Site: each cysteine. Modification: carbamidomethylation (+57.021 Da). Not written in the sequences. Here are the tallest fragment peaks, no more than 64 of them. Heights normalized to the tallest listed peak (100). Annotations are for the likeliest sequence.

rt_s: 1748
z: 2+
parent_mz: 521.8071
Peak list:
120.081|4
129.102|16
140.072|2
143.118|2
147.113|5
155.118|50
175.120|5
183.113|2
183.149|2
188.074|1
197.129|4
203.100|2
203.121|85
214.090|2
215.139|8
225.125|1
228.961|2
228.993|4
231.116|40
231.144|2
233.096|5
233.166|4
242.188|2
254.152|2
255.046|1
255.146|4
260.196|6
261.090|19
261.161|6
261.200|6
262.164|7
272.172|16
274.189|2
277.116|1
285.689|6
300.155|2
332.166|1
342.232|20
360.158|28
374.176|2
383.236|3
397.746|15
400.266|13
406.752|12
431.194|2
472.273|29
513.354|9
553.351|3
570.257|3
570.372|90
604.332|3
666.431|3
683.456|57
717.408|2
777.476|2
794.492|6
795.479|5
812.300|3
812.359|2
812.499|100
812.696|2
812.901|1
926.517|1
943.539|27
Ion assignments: 175.120: y1 +R; 272.172: y2 +P; 400.266: y3 +K; 513.354: y4 +L; 570.372: y5 +G; 285.689: y5++; 683.456: y6 +I; 342.232: y6++; 812.499: y7 +E; 406.752: y7++; 943.539: y8 +M; 472.273: y8++; 231.116: b2 +VM; 360.158: b3 +E; 255.146: y2-NH3; 383.236: y3-NH3; 553.351: y5-NH3; 666.431: y6-NH3; 794.492: y7-H2O; 795.479: y7-NH3; 397.746: y7-H2O++; 926.517: y8-NH3; 203.121: a2; 332.166: a3; 233.096: ME-CO internal; 242.188: LK internal; 261.090: ME internal; 300.155: EIG internal; 374.176: MEI internal; 431.194: MEIG internal
Shortlist:
  VMEIGLKPR (0.99)
Modifications: none; Calculated monoisotopic mass: 1041.6005 Da; Intensity explained: 79%; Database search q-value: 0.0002; Precursor neutral mass: 1041.600 Da; Order taken from the database: none

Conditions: Sample conditions: organism: Metallosphaera javensis; material: whole cells; treatment: none (host monoculture). Digestion was done with trypsin. For these measurements the instrument was Orbitrap Exploris 480 and fragmentation was done by HCD.